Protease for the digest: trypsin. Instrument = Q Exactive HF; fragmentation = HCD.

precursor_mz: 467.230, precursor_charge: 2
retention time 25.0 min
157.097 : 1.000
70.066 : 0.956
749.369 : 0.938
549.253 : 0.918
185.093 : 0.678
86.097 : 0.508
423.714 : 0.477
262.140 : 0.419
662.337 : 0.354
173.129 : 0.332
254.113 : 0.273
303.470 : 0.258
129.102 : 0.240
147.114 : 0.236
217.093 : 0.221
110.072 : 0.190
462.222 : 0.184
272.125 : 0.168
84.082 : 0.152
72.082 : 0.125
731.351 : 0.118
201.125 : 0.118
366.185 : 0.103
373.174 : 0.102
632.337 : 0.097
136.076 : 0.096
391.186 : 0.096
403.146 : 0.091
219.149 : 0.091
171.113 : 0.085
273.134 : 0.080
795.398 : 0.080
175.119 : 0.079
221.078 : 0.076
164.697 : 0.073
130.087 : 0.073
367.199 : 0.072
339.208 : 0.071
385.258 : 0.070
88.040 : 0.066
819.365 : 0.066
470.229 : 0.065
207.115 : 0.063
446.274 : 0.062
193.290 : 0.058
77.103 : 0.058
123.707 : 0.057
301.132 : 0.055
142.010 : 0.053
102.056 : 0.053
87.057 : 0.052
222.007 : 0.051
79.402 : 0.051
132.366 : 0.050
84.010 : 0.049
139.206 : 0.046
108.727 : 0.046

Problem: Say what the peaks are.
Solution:
| m/z | ion |
|---|---|
| 70.066 | immonium P |
| 84.082 | immonium K-NH3 |
| 86.097 | immonium L/I |
| 88.040 | immonium D |
| 102.056 | immonium E |
| 129.102 | y1-H2O |
| 130.087 | y1-NH3 |
| 147.114 | y1 |
| 157.097 | a2 |
| 173.129 | internal-SI-CO |
| 185.093 | b2 |
| 201.125 | internal-SI |
| 254.113 | b3-H2O |
| 262.140 | y2 |
| 272.125 | b3 |
| 366.185 | y7-H2O 2+ |
| 367.199 | b4-H2O |
| 373.174 | y3-H2O |
| 391.186 | y3 |
| 403.146 | internal-SAED |
| 423.714 | y8 2+ |
| 462.222 | y4 |
| 549.253 | y5 |
| 662.337 | y6 |
| 749.369 | y7 |

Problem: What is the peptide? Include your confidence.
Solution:
- SPSISAEDK - 99%

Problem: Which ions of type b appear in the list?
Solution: b2 and b3.

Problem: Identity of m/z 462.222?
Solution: m/z 462.222 represents y4, namely the last 4 residues (AEDK), charge 1+.